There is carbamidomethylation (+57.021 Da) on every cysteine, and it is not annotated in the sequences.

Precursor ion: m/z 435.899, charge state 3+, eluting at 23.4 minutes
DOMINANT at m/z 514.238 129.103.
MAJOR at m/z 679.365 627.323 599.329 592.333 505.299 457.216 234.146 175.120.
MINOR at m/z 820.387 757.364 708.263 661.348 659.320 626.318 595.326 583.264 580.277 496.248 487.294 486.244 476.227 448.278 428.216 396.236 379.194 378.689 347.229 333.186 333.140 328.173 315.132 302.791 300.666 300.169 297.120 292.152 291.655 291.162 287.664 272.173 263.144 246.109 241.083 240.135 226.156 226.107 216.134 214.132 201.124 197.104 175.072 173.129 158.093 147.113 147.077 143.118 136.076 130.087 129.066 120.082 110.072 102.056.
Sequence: GRNEGLSSGTLSK [confident, 99%]
Chemical formula: C52H92N18O21
Calculated monoisotopic mass: 1304.6684 Da
Cleavages seen: 11 of 12
Measured neutral mass: 1304.675 Da
Residues whose order the peaks leave open: G1-R2
Peaks accounted for:
y1	147.113
y2	234.146
y3	347.229
y4	448.278
y5	505.299
y6	592.333
y7	679.365
b2	214.132
b3	328.173
b4	457.216
b5	514.238
b6	627.323
y1-H2O	129.103
y1-NH3	130.087
y2-H2O	216.134
y5-H2O	487.294
y6-H2O++	287.664
y7-H2O	661.348
b2-NH3	197.104
a5	486.244
a6	599.329
int(SS-CO)	147.077
int(LS-CO)	173.129
int(SS)	175.072
int(LS)	201.124
int(SGT)	246.109
int(SSGT)	333.140
imm. E	102.056

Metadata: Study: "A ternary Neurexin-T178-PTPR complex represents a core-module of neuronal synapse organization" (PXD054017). Species in the dataset: Mus musculus and Rattus norvegicus. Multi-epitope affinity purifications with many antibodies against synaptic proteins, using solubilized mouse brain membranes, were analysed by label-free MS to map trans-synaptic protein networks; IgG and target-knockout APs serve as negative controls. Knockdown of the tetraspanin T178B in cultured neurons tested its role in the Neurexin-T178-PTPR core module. Proteolysis: trypsin. Fragmented using HCD.